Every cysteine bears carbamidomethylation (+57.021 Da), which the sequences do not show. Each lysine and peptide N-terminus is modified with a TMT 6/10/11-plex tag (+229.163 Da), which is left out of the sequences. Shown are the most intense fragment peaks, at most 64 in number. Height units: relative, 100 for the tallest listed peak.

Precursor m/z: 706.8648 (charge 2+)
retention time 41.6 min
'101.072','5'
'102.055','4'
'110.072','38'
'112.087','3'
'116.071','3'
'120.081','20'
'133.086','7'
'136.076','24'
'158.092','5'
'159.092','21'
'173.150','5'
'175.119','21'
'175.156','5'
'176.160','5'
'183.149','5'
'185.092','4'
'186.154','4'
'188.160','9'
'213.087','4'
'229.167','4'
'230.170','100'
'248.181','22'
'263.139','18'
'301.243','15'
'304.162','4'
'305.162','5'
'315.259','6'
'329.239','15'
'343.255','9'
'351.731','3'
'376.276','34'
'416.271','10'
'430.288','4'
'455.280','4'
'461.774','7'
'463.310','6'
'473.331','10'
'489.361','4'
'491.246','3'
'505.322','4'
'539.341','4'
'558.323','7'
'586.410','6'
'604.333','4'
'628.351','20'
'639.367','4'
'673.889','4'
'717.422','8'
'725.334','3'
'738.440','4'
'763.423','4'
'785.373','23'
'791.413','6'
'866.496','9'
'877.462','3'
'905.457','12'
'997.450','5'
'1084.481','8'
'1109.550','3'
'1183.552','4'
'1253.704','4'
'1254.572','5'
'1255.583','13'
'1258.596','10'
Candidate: VSPDYNWFR
Confidence in the match: 99%
Not ruled out: -
PTMs: only the fixed ones | Formula: C64[13C]4H94N15[15N]O17 | Calculated mass: 1411.7087 Da | Error: +4.5 ppm | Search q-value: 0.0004 | Protein: Maspardin (SPG21, Q9NZD8) | Residues: 6-14 | Species: Homo sapiens | Neutral mass: 1411.715 Da
Explained peaks: 112.087 (imm R-NH3); 120.081 (imm F); 136.076 (imm Y); 158.092 (y1-NH3); 159.092 (imm W); 175.119 (y1); 230.170 (whole tag); 301.243 (a1); 305.162 (y2-NH3); 329.239 (b1); 416.271 (b2); 491.246 (y3-NH3); 628.351 (b4); 763.423 (a5); 785.373 (y5); 791.413 (b5); 877.462 (a6); 905.457 (b6); 997.450 (y7); 1084.481 (y8)

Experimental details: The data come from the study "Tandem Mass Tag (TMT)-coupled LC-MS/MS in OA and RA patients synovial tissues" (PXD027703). Sample from Homo sapiens. Quantitative proteomics comparing synovial tissue from rheumatoid arthritis and osteoarthritis patients undergoing joint replacement. Patient samples were pooled into three groups per disease, TMT-labelled, combined into one multiplex and fractionated by high pH reversed phase; each run is one fraction of the mixed sample. Experimental condition: run type: fraction series; material: synovial tissue; mixed groups: rheumatoid arthritis pools and osteoarthritis pools; extract: high pH reversed-phase peptide fraction. Proteins were subjected to digestion with trypsin. Measured on Q Exactive (HCD).